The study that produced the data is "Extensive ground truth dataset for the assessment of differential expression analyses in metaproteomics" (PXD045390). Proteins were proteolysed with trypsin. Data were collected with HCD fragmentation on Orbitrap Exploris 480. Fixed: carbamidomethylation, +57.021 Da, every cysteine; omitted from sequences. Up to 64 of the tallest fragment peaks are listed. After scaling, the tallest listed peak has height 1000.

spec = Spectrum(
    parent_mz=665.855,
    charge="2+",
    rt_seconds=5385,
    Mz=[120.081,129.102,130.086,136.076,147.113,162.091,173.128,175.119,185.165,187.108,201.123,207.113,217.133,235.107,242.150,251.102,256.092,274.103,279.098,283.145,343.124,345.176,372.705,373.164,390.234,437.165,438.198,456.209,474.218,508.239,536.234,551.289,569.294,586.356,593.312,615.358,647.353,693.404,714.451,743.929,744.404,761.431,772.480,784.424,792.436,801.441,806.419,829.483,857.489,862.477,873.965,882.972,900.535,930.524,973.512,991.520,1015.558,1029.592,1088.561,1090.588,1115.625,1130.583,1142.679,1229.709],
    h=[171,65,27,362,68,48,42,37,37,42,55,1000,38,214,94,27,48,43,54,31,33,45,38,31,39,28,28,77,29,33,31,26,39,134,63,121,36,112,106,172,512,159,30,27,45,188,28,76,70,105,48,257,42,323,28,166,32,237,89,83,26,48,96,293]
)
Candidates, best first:
1. LSDGTLPPEVFR [99%]
Formula: C60H95N15O19 | Intensity explained: 19% | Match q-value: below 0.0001 | Neutral mass: 1329.695 Da | Residues whose order the peaks leave open: L1-S2, G4-T5, P8-F11
Assignments: 120.081 -> imm(F), 173.128 -> a2, 175.119 -> y1, 201.123 -> b2, 256.092 -> int DGT-H2O, 274.103 -> int DGT, 372.705 -> y6²⁺, 456.209 -> b5-H2O, 474.218 -> b5, 569.294 -> b6-H2O, 647.353 -> y5, 744.404 -> y6, 857.489 -> y7, 1015.558 -> y9, 1130.583 -> y10
Likely interfering peptide: GAIVETPLTFQR, 2+, precursor 666.37. Ions: 242.150 -> b3, 761.431 -> y6, 862.477 -> y7, 991.520 -> y8, 1090.588 -> y9